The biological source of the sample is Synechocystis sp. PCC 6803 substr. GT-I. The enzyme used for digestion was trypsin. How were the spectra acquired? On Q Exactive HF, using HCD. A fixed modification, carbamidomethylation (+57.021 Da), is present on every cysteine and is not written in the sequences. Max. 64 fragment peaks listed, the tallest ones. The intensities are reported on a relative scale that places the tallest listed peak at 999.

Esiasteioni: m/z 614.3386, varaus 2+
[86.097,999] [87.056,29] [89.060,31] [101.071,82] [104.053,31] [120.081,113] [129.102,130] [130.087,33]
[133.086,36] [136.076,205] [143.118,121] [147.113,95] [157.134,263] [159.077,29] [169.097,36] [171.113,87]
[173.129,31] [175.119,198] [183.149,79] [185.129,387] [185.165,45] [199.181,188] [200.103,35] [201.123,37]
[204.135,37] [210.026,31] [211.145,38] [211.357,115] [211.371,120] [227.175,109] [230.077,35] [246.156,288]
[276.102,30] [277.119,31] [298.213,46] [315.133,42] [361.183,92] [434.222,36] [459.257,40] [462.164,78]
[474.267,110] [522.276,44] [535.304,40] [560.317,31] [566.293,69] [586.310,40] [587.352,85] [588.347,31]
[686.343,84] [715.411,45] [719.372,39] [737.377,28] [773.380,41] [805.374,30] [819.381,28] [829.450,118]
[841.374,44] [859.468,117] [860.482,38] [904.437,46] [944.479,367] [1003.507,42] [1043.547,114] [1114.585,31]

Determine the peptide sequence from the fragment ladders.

A neutral mass of 1226.663 Da follows from the precursor at m/z 614.3386 with charge 2+.

We read the y series from the C-terminus, starting from water plus a proton (19.018):
y1 175.119: +156.101 = R
y2 246.156: +71.037 = A
y3 361.183: +115.027 = D
y4 474.267: +113.084 = L/I
y5 587.352: +113.085 = L/I
y6 715.411: +128.059 = Q
y7 829.450: +114.039 = N
y8 944.479: +115.029 = a gap consistent with D
y9 1043.547: +99.068 = V
y10 1114.585: +71.038 = A
Going from the last y ion to the whole peptide (MH+): 113.08 = L/I

From these steps alone: LAV[115.029]NQLLDAR. I and L are not distinguished.

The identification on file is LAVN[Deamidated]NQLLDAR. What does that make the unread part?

N[Deamidated] weighs 115.027, for the gap of 115.029.
Peptide mass: 1226.662 Da (calculated).

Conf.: 98%
What each peak is: Imm-L/I = 86.097; Imm-N = 87.056; Imm-Q = 101.071; int AV-CO = 143.118; a2+ = 157.134; int AV = 171.113; y1+ = 175.119; b2+ = 185.129; int LL-CO = 199.181; int LL = 227.175; int N[Deamidated]N = 230.077; y2+ = 246.156; y3+ = 361.183; y4+ = 474.267; y9++ = 522.276; y5+ = 587.352; y6+ = 715.411; b7-NH3+ = 737.377; y7+ = 829.450; y8+ = 944.479; y9+ = 1043.547; y10+ = 1114.585